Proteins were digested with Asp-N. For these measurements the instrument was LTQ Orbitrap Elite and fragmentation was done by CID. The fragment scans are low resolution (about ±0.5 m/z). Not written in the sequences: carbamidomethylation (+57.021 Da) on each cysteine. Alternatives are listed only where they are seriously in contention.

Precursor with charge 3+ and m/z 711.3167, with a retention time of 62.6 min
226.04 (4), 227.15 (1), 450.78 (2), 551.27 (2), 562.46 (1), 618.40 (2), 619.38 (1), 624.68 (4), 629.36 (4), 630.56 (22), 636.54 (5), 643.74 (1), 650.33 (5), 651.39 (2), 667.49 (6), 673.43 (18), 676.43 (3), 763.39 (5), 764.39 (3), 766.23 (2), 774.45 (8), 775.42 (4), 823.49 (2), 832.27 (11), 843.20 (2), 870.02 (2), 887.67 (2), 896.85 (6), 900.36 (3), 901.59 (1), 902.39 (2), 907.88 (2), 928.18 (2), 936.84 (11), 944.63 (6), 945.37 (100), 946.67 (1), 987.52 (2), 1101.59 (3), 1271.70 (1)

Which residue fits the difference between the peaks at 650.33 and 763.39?
The gap amounts to 113.06; the matching residue is leucine or isoleucine (L/I) at residue mass 113.08.

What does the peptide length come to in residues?
The peptide is 18 residues long.

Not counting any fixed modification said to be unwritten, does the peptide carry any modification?
No modification to report.

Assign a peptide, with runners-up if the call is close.
DKPEDFEGLNSHLCEREG (0.99)

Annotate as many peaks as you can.
650.33 is y5, 763.39 is y6, 1101.59 is y9, 1271.70 is y11, 636.54 is y11++, 774.45 is y13++, 832.27 is y14++, 896.85 is y15++, 945.37 is y16++, 630.56 is y16+++, 673.43 is y17+++, 936.84 is y16-NH3++, 226.04 is b2-H2O, 676.43 is b12-H2O++, 651.39 is y5 isotope, 764.39 is y6 isotope

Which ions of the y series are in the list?
y5, y6, y9, y11, y13, y14, y15, y16 and y17.